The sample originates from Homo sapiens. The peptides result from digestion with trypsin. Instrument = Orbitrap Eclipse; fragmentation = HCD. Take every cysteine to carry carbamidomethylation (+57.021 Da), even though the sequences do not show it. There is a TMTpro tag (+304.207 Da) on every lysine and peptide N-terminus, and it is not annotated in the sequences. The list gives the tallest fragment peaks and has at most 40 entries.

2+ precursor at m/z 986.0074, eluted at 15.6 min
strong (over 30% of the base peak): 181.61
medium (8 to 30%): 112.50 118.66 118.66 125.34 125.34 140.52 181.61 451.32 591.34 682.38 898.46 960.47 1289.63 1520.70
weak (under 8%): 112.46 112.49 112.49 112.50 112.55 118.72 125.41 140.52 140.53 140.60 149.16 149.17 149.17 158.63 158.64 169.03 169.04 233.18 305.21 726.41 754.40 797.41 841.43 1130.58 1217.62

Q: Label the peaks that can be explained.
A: 451.32 is y1, 682.38 is y3, 797.41 is y4, 960.47 is y5, 1130.58 is y7, 591.34 is b3, 754.40 is b4, 841.43 is b5, 898.46 is b6, 1289.63 is b9, 1520.70 is b11, 726.41 is a4, 305.21 is cleaved tag

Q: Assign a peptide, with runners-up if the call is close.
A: TGQYSGIYDCAK
Probability: 99%

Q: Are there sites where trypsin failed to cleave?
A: It has none.